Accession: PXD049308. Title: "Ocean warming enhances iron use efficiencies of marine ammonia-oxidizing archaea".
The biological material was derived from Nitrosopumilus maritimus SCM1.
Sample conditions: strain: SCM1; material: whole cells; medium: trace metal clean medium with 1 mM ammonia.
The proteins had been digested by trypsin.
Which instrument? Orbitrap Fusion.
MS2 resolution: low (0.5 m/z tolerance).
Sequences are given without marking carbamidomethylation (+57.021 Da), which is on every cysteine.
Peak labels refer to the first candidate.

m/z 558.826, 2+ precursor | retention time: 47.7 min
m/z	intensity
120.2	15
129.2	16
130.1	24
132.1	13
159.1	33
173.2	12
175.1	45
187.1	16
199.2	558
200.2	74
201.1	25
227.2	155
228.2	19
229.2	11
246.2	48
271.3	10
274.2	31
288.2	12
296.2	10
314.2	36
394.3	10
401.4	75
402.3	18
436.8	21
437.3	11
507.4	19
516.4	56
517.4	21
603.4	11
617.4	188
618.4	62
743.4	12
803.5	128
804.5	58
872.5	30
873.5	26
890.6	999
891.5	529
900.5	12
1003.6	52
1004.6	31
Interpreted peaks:
159.1 Imm-W
175.1 y1+
199.2 a2+
227.2 b2+
288.2 y2+
296.2 b3-H2O+
314.2 b3+
401.4 y3+
402.3 y3+ isotope
436.8 y7-H2O++
516.4 y4+
517.4 y4+ isotope
617.4 y5+
618.4 y5+ isotope
803.5 y6+
804.5 y6+ isotope
872.5 y7-H2O+
890.6 y7+
891.5 y7+ isotope
1003.6 y8+
1004.6 y8+ isotope
Proposed peptides:
1. LISWTDLLR - confident
PTMs: none; Elemental formula: C52H85N13O14; Monoisotopic mass: 1115.6339 Da; Matched intensity: 88%; Bonds covered: 8 of 8; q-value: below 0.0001; Protein match: DNA-directed RNA polymerase subunit beta (Nmar_0347, A9A459); Location: 595-603; Taxon: Nitrosopumilus maritimus; Measured neutral mass: 1115.637 Da